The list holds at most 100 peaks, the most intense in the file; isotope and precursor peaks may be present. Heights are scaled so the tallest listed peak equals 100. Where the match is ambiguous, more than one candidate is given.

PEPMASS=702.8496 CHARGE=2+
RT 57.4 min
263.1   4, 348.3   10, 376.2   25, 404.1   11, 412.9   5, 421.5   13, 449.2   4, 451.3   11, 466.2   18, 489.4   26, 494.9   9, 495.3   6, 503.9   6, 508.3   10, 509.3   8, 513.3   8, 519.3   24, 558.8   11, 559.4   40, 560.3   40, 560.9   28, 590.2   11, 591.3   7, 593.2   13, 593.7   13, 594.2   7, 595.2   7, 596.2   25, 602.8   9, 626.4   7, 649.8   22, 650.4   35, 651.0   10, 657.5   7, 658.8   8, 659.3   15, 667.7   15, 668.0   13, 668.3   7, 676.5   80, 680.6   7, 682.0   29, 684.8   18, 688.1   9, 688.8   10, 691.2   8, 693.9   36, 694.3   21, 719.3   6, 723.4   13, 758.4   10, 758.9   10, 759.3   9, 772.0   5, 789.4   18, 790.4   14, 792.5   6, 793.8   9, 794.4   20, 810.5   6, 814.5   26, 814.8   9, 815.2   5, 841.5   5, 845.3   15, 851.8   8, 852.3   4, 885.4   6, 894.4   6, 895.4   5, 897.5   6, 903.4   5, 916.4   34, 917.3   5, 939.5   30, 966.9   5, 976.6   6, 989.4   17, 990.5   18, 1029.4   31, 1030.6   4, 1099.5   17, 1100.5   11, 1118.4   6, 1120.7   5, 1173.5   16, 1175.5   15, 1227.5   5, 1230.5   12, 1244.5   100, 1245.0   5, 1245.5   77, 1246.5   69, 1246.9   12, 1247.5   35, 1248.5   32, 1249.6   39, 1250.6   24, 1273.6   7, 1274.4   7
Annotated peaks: y3 +C[Carbamidomethyl]MR 466.2, y6 +YSE 845.3, y7 +A 916.4, y8 +L 1029.4, b1 +[TMTpro]-A 376.2, b2 +L 489.4, b4 +AY 723.4, b5 +S 810.5, b6 +E 939.5, b7 +C[Carbamidomethyl] 1099.5, b8 +M 1230.5, y3-17 449.2, b5-18 792.5, a1 348.3, precursor-18(2+) 693.9, y7 iso1 917.3, y8 iso1 1030.6, b7 iso1 1100.5
Best hit: [TMTpro]-ALAYSEC[Carbamidomethyl]MR (0.99)
Modifications: a TMTpro tag on the N-terminus and carbamidomethylation on C7
Formula: C53[13C]7H98N14[15N]2O18S2
Theoretical neutral mass: 1403.6862 Da
Precursor mass error: -1.1 ppm
Matched intensity: 19%
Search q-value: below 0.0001
Protein match: Lipoprotein (KY5_7457, A0A291QM08)
Location: 47-55
Protein's organism: Streptomyces formicae
Measured neutral mass: 1403.685 Da
Order not fixed by the main ion series: none

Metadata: This sample is of Streptomyces formicae origin. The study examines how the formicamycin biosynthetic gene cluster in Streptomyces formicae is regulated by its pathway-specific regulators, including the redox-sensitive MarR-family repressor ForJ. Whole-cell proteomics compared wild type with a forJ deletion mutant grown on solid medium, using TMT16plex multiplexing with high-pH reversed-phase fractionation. Recorded for this sample: material: whole-cell biomass; medium: SFM agar; time: 5 days growth. Protease for the digest: trypsin. Fragmentation was carried out by CID, with Orbitrap Eclipse as the instrument. Fragments were measured at unit resolution, so match them within 0.5 m/z.